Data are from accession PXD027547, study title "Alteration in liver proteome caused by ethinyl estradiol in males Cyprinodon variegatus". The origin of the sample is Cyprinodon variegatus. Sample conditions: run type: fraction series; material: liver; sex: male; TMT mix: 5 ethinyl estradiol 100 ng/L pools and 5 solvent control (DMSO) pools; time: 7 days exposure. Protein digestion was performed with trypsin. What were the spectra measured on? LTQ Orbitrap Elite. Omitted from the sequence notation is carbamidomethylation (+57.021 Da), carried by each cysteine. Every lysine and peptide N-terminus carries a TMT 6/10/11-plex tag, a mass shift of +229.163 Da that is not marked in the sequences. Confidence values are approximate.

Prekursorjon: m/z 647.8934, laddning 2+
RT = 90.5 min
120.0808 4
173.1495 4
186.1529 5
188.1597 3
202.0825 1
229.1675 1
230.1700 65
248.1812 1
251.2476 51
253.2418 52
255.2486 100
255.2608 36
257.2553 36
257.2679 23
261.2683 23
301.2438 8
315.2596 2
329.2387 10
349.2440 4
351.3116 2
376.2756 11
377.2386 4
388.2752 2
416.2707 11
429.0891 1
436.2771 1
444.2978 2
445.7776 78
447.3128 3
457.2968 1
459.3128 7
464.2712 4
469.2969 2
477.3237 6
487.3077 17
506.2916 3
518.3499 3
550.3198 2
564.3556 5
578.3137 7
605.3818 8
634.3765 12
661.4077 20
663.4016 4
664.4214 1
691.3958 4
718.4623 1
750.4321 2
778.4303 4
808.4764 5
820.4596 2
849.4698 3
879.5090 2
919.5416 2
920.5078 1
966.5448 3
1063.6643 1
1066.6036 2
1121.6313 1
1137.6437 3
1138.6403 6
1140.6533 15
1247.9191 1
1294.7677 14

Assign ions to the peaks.
376.2756	y1
477.3237	y2
564.3556	y3
661.4077	y4
808.4764	y5
879.5090	y6
966.5448	y7
329.2387	b1
416.2707	b2
487.3077	b3
634.3765	b4
469.2969	b3-H2O
301.2438	a1
388.2752	a2
459.3128	a3
120.0808	immonium F
230.1700	intact tag

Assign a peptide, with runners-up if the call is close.
VSAFPSTK 0.99
Likely interfering peptide: FSNISAAK [z=2] - y2 447.3128, b2 464.2712, y3 518.3499, b3 578.3137, y4 605.3818, b4 691.3958, y5 718.4623, b5 778.4303, b6 849.4698, y7 919.5416, b7 920.5078